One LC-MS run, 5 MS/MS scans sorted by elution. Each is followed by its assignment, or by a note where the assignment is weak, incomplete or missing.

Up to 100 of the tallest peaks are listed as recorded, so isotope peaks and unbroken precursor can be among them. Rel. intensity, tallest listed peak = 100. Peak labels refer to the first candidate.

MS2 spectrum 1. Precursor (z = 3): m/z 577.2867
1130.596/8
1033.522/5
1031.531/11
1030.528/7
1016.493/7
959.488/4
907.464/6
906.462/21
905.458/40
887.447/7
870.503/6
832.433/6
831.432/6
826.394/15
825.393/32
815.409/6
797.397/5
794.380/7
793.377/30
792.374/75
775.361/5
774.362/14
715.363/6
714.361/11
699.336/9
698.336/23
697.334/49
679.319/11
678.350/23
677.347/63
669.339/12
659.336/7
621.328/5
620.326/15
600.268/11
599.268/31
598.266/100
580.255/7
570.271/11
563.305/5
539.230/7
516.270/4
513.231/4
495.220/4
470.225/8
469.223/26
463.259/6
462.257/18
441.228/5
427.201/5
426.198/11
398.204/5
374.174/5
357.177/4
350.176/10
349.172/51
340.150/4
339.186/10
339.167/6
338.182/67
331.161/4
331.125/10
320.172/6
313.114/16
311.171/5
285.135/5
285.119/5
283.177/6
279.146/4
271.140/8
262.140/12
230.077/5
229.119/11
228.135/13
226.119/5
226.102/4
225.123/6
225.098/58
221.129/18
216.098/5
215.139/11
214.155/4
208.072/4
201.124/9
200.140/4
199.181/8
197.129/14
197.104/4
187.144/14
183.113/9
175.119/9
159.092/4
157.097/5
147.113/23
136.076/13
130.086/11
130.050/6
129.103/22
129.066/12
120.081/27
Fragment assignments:
y1 +K: 147.113
y2 +D: 262.140
y3 +S: 349.172
y4 +I: 462.257
y5 +T: 563.305
y6 +G: 620.326
y7 +G: 677.347
y8 +N[Deamidated]: 792.374
y9 +L: 905.458
y10 +Q: 1033.522
b2 +SH: 225.098
b3 +L: 338.182
b4 +M: 469.223
b5 +E: 598.266
b6 +V: 697.334
b7 +Q: 825.393
y1-H2O: 129.103
y1-NH3: 130.086
y3-H2O: 331.161
y7-H2O: 659.336
y8-H2O: 774.362
y9-H2O: 887.447
y10-NH3: 1016.493
b3-H2O: 320.172
b5-H2O: 580.255
b6-H2O: 679.319
a2: 197.104
a4: 441.228
a5: 570.271
a6: 669.339
a7: 797.397
internal IS-H2O: 183.113
internal TI-CO: 187.144
internal TI-H2O: 197.129
internal VQ-CO: 200.140
internal IS: 201.124
internal TI: 215.139
internal GGT: 216.098
internal VQ: 228.135
internal EV: 229.119
internal N[Deamidated]GG: 230.077
internal N[Deamidated]GGT: 331.125
internal EVQ-H2O: 339.167
internal EVQ: 357.177
internal LME: 374.174
b2 isotope: 226.102
b3 isotope: 339.186
y3 isotope: 350.176
y4 isotope: 463.259
b4 isotope: 470.225
b5 isotope: 599.268
b5 2nd isotope: 600.268
y6 isotope: 621.328
y7 isotope: 678.350
b6 isotope: 698.336
b6 2nd isotope: 699.336
y8-H2O isotope: 775.361
y8 isotope: 793.377
y8 2nd isotope: 794.380
b7 isotope: 826.394
y9 isotope: 906.462
y9 2nd isotope: 907.464
Putative IDs:
- SHLMEVQLN[Deamidated]GGTISDK, 99%
Organism: Dicentrarchus labrax
Residues the ladder does not order: S1-H2

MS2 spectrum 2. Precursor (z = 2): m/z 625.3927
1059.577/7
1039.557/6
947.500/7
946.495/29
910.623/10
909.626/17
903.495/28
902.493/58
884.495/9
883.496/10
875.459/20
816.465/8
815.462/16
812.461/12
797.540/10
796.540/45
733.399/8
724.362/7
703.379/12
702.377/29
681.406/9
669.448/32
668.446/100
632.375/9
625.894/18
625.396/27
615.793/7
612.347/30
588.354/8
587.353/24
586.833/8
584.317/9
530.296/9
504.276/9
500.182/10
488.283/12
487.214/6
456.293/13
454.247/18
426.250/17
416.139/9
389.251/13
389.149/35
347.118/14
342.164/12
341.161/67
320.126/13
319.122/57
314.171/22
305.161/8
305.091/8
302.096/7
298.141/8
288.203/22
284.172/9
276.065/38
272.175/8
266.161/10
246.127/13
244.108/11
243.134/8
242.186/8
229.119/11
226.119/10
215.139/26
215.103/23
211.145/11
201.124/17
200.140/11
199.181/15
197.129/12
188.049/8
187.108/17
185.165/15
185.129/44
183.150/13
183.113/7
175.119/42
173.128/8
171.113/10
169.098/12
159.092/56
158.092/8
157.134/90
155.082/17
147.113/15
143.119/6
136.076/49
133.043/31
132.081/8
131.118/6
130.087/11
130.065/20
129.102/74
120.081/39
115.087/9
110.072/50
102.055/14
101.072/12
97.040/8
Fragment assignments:
y1 +R: 175.119
y6: 668.446
y7 +K: 796.540
y8 +I: 909.626
b2 +PG: 155.082
b3 +W: 341.161
b4 +I: 454.247
y1-NH3: 158.092
a4: 426.250
p^2: 625.396
immonium W: 159.092
b3 isotope: 342.164
p^2 isotope: 625.894
y6 isotope: 669.448
y7 isotope: 797.540
y8 isotope: 910.623
Putative IDs:
- PGWIKPIIIGR, 99%
Organism: Dicentrarchus labrax
Residues the ladder does not order: P1-G2, P6-G10

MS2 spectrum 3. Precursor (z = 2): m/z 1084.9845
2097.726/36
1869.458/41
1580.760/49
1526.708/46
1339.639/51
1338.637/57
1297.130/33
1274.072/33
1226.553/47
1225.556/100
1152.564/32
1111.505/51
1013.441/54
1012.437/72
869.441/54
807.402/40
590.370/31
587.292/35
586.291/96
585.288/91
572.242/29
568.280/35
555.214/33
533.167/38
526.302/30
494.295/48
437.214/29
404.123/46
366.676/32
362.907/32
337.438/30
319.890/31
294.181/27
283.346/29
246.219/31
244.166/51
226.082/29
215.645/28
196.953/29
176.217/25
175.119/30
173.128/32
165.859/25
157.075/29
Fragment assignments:
y2 +FK: 294.181
y4 +SL: 494.295
y8: 1012.437
y9 +V: 1111.505
y10 +N: 1225.556
y11 +I: 1338.637
y13 +EL: 1580.760
internal QC[Carbamidomethyl]D: 404.123
internal C[Carbamidomethyl]DQE: 533.167
y8 isotope: 1013.441
y10 isotope: 1226.553
y11 isotope: 1339.639
Putative IDs:
- GQC[Carbamidomethyl]DQELINVC[Carbamidomethyl]NEN[Deamidated]SLFK, 60%
- GQC[Carbamidomethyl]DQELINVC[Carbamidomethyl]N[Deamidated]ENSLFK, 25%
The site of the modification is ambiguous.
Organism: Dicentrarchus labrax

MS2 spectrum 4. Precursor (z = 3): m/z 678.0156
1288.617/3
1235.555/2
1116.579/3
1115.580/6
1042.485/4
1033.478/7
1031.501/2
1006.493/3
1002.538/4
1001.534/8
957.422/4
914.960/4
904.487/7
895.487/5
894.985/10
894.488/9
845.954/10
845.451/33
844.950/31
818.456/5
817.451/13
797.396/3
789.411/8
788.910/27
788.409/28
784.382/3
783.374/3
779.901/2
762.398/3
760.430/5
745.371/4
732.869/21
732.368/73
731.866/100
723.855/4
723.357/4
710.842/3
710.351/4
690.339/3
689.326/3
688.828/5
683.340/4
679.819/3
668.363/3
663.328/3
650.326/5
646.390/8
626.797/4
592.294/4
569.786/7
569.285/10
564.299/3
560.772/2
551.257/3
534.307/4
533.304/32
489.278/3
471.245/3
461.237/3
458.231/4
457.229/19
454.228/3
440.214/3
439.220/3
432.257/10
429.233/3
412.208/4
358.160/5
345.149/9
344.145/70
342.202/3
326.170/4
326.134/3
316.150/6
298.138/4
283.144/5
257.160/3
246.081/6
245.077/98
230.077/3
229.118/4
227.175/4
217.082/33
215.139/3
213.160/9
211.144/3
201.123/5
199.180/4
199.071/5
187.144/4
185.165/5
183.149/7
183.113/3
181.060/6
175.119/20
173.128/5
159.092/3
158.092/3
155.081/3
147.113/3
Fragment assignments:
y1 +R: 175.119
y4 +GTV: 432.257
y5 +T: 533.304
y6 +I: 646.390
y7 +N: 760.430
y8 +G: 817.451
y9 +S: 904.487
y10 +P: 1001.534
y11 +N: 1115.580
y12^2 +D[Cation:Na]: 626.797
y13^2 +L: 683.340
y14^2 +P: 731.866
y15^2 +L: 788.409
y16^2 +L: 844.950
y17^2 +V: 894.488
b2 +DE: 245.077
b3 +V: 344.145
b4 +L: 457.229
b9: 1031.501
y1-NH3: 158.092
y2-NH3: 257.160
y12-NH3: 1235.555
y14-NH3^2: 723.357
y15-NH3^2: 779.901
b3-H2O: 326.134
b4-H2O: 439.220
a2: 217.082
a3: 316.150
a4: 429.233
internal TV-CO: 173.128
internal TV-H2O: 183.113
internal LP-CO: 183.149
internal VL-CO: 185.165
internal IT-CO: 187.144
internal LL-CO: 199.180
internal TV: 201.123
internal LP: 211.144
internal VL: 213.160
internal IT: 215.139
internal LL: 227.175
internal EV: 229.118
internal EVL: 342.202
internal LPLD[Cation:Na]: 461.237
b2 isotope: 246.081
b3 isotope: 345.149
b4 isotope: 458.231
y5 isotope: 534.307
y14-NH3^2 isotope: 723.855
y14^2 isotope: 732.368
y14^2 2nd isotope: 732.869
y15^2 isotope: 788.910
y15^2 2nd isotope: 789.411
y8 isotope: 818.456
y16^2 isotope: 845.451
y16^2 2nd isotope: 845.954
y17^2 isotope: 894.985
y17^2 2nd isotope: 895.487
y10 isotope: 1002.538
y11 isotope: 1116.579
Putative IDs:
- DEVLLPLDNPSGNITGTVR with a sodium ion in place of a proton (+21.982 Da) (unlocalised), 90%
Organism: Dicentrarchus labrax

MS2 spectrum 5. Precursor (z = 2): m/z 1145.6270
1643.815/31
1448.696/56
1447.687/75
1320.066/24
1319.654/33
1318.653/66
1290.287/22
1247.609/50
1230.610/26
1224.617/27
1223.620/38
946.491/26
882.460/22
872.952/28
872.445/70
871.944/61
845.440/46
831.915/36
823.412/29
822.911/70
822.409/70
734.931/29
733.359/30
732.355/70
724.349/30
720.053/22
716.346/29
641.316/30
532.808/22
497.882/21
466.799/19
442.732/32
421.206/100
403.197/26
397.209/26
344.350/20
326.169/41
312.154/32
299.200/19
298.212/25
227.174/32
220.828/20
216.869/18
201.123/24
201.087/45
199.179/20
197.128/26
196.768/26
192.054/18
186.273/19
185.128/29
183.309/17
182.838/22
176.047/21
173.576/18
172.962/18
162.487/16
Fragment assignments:
b4: 421.206
b7 +PDV: 732.355
b8 +L: 845.440
b9 +T: 946.491
b12 +DSV: 1247.609
b13 +A: 1318.653
b14 +E: 1447.687
b4-H2O: 403.197
b16-H2O: 1643.815
internal ALL: 298.212
internal PDV: 312.154
internal PDVLTD: 641.316
b7 isotope: 733.359
b13 isotope: 1319.654
b14 isotope: 1448.696
Putative IDs:
- VGYTPDVLTDSVAELTVALLLT, 90%
Organism: Dicentrarchus labrax
Residues the ladder does not order: V1-T4, P5-V7, D10-V12, L15-T22

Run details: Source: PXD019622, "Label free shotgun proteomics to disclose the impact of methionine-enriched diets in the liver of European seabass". The biological source of the sample is Dicentrarchus labrax. Liver protein extracted in urea/thiourea/CHAPS, 2-D cleanup, SP3 preparation, Trypsin/LysC digestion; nanoLC on 50 cm C18 EASY-Spray column coupled to Q Exactive, positive DDA top-10 HCD; TOP3 precursor-intensity label-free quantification. Recorded for this sample: material: liver; time: 85 days of feeding. Digestion was done with trypsin. Spectra were acquired on Q Exactive.